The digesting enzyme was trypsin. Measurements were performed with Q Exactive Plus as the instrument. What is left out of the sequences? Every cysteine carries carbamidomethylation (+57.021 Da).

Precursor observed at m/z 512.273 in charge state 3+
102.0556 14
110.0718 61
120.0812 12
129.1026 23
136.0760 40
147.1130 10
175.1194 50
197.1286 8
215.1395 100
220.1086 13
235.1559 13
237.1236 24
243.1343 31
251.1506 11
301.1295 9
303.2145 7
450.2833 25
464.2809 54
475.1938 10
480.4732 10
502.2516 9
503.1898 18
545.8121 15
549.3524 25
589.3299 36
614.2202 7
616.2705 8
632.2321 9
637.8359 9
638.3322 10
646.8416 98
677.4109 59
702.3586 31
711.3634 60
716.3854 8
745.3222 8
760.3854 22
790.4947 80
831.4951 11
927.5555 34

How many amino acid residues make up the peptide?
Length: 12 residues.

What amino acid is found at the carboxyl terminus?
Arginine, R.

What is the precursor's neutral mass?
That works out to 1533.797 Da: (m/z − 1.00728) × 3.

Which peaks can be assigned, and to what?
* 175.1194 = y(1)
* 303.2145 = y(2)
* 450.2833 = y(3)
* 549.3524 = y(4)
* 677.4109 = y(5)
* 790.4947 = y(6)
* 927.5555 = y(7)
* 464.2809 = y(7)^2+
* 545.8121 = y(8)^2+
* 589.3299 = y(9)^2+
* 646.8416 = y(10)^2+
* 711.3634 = y(11)^2+
* 243.1343 = b(2)
* 745.3222 = b(6)
* 637.8359 = y(10)-H2O^2+
* 638.3322 = y(10)-NH3^2+
* 702.3586 = y(11)-H2O^2+
* 215.1395 = a(2)
* 251.1506 = internal HL
* 301.1295 = internal YH
* 503.1898 = internal DSYH
* 102.0556 = imm E
* 110.0718 = imm H
* 120.0812 = imm F
* 136.0760 = imm Y

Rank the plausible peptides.
LEDSYHLQVFKR - confident, 99%

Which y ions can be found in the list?
y1, y2, y3, y4, y5, y6, y7, y8, y9, y10 and y11.

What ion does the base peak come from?
m/z 215.1395 is assigned as a(2), that is, the first 2 residues (LE), charge 1+, minus CO.

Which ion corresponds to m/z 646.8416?
Ion y(10)^2+ is the peak at m/z 646.8416: the last 10 residues (DSYHLQVFKR), charge 2+.